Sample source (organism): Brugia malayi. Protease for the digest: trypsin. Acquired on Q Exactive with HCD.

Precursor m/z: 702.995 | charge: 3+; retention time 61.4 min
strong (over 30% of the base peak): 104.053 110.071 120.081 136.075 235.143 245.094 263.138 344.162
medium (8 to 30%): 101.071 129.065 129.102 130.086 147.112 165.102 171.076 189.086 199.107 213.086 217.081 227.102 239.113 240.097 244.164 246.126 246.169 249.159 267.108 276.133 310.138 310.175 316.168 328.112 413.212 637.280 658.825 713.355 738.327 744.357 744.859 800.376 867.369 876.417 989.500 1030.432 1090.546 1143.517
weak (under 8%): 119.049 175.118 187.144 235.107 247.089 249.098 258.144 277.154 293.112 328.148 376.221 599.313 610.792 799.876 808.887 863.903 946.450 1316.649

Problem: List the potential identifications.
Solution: TDFQQGNPETLYNSVHEK
Confidence in the match: 0.99

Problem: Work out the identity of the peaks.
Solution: 147.112 y1 | 413.212 y3 | 599.313 y5 | 713.355 y6 | 876.417 y7 | 989.500 y8 | 1090.546 y9 | 1316.649 y11 | 658.825 y11^2 | 744.357 y13^2 | 217.081 b2 | 129.102 y1-18 | 130.086 y1-17 | 258.144 y2-18 | 799.876 y14-17^2 | 863.903 y15-17^2 | 189.086 a2 | 310.138 internal-PET-18 | 328.148 internal-PET | 101.071 Q immonium | 110.071 H immonium | 120.081 F immonium | 136.075 Y immonium | 744.859 y13^2+i | 800.376 y14-17^2+i

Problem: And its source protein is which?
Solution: Persulfide dioxygenase ETHE1, mitochondrial (bma-ethe-1, A0A0K0J6E1), residues 146 to 163 (shared; other genes: 1).

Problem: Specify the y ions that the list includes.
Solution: y1, y3, y5, y6, y7, y8, y9, y11 and y13.

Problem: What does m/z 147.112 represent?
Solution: The signal at m/z 147.112 corresponds to y1, namely the last residue (K), charge 1+.